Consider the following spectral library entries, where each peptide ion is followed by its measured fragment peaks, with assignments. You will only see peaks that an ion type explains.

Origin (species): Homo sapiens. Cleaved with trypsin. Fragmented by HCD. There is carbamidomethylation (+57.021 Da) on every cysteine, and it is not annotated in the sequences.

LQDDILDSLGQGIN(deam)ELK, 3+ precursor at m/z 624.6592
#1 1174.588 | 3 [y11]
#2 972.530 | 7 [y9]
#3 900.431 | 18 [b8]
#4 882.428 | 15 [b8-H2O]
#5 859.453 | 100 [y8]
#6 842.431 | 9 [y8-NH3]
#7 813.397 | 19 [b7]
#8 802.427 | 9 [y7]
#9 785.402 | 20 [y7-NH3]
#10 698.373 | 10 [b6]
#11 674.373 | 62 [y6]
#12 670.377 | 3 [a6]
#13 617.356 | 15 [y5]
#14 585.291 | 38 [b5]
#15 568.266 | 9 [b5-NH3]
#16 567.281 | 8 [b5-H2O]
#17 557.293 | 10 [a5]
#18 504.268 | 75 [y4]
#19 487.246 | 2 [y4-NH3]
#20 472.205 | 31 [b4]
#21 457.233 | 14 [int. DDIL]
#22 455.177 | 14 [b4-NH3]
#23 454.193 | 5 [b4-H2O]
#24 444.212 | 2 [a4]
#25 421.716 | 3 [y8-NH3 2+]
#26 392.711 | 4 [y7-H2O 2+]
#27 389.241 | 28 [y3]
#28 371.229 | 14 [y3-H2O]
#29 359.120 | 12 [int. QDD]
#30 358.159 | 2 [int. IN(deam)E]
#31 357.177 | 11 [b3]
#32 344.145 | 19 [int. DDI]
#33 342.202 | 3 [int. DIL]
#34 340.148 | 2 [b3-NH3]
#35 316.151 | 8 [int. LDS]
#36 299.173 | 3 [int. LGQ]
#37 298.141 | 13 [int. LDS-H2O]
#38 260.197 | 33 [y2]
#39 245.076 | 10 [int. N(deam)E]
#40 244.092 | 4 [int. QD]
#41 243.110 | 4 [int. GQG]
#42 242.187 | 4 [y2-H2O]
#43 242.150 | 18 [b2]
#44 229.119 | 13 [int. DI]
#45 227.175 | 2 [int. IL]
#46 225.123 | 4 [b2-NH3]
#47 217.083 | 3 [int. N(deam)E-CO]
#48 203.067 | 2 [int. DS]
#49 201.124 | 9 [int. SL]
#50 199.181 | 3 [int. IL-CO]
#51 186.088 | 13 [int. GQ]
#52 185.056 | 8 [int. DS-H2O]
#53 173.128 | 14 [int. SL-CO]
#54 171.113 | 3 [int. LG]
#55 147.113 | 20 [y1]
#56 143.118 | 4 [int. LG-CO]
#57 130.086 | 11 [y1-NH3]
#58 129.103 | 19 [y1-H2O]
Confidence: 0.99